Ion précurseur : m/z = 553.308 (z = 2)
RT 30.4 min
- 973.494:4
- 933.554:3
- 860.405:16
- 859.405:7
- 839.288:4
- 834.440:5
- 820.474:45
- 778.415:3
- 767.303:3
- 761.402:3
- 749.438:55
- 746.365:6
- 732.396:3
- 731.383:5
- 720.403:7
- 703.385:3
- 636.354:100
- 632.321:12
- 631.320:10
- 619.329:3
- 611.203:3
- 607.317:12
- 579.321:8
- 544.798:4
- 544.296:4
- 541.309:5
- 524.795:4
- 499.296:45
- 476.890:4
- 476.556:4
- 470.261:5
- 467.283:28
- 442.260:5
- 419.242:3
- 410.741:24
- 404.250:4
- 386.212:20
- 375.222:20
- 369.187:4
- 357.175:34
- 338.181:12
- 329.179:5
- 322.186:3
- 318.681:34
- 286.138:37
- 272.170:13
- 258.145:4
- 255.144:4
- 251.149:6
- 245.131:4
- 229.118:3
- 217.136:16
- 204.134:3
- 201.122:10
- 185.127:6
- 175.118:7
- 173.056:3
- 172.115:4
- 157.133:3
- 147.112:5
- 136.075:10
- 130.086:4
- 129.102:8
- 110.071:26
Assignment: GDIALHINPR
Reliability: near certain, 99%
Modifications: none
Share of listed intensity explained: 78%
Protein: Galectin-4 (LGALS4, P56470)
Measured neutral mass: 1104.601 Da
Termini: one end was not made by the enzyme
Order not shown by the fragments: none
Interpreted peaks: {"imm. H": 110.071, "int. IA-28": 157.133, "b2": 173.056, "y1": 175.118, "int. IA": 185.127, "int. DI-28": 201.122, "int. DI": 229.118, "int. LH": 251.149, "y2-17": 255.144, "a3": 258.145, "y2": 272.170, "b3": 286.138, "y5^2": 318.681, "int. ALH": 322.186, "a4": 329.179, "b4": 357.175, "y3-17": 369.187, "y6^2": 375.222, "y3": 386.212, "y7^2": 410.741, "a5": 442.260, "y8^2": 467.283, "b5": 470.261, "y4": 499.296, "y9^2": 524.795, "parent-18^2": 544.296, "parent-17^2": 544.798, "a6": 579.321, "b6": 607.317, "y5-17": 619.329, "y5": 636.354, "b7": 720.403, "y6": 749.438, "y7": 820.474, "b8": 834.440, "y8": 933.554}

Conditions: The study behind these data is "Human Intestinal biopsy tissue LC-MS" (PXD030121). organism=Homo sapiens. Experimental condition: material: colon biopsy tissue; clinical group: severe ulcerative colitis; treatment: none (no infliximab history). The protease used was trypsin. For these measurements the instrument was Orbitrap Exploris 480 and fragmentation was done by HCD.